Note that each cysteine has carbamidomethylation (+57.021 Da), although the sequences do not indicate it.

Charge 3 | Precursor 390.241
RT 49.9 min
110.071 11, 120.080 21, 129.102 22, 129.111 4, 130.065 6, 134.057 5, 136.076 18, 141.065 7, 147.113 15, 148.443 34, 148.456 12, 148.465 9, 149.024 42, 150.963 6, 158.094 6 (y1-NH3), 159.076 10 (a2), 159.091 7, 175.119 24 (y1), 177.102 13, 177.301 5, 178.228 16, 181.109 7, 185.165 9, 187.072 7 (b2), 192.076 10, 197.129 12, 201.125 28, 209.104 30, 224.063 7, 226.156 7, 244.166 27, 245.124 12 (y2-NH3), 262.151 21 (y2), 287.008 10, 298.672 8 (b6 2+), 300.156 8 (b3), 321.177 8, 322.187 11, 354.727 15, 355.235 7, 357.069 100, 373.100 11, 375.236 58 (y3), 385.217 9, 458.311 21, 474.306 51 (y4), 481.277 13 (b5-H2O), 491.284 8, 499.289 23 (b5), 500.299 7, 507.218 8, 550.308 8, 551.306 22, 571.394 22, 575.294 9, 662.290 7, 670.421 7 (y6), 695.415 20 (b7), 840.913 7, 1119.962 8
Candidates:
1) GELKAPVVLSR, probability 0.99
Molecular formula: C52H93N15O15; Monoisotopic mass: 1167.6976 Da; Cleavages seen: 8 of 10; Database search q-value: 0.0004; Order not fixed by the main ion series: G1-E2, K4-A5

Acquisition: Protein cleavage by trypsin. Spectra from Orbitrap Fusion Lumos, fragmentation method HCD.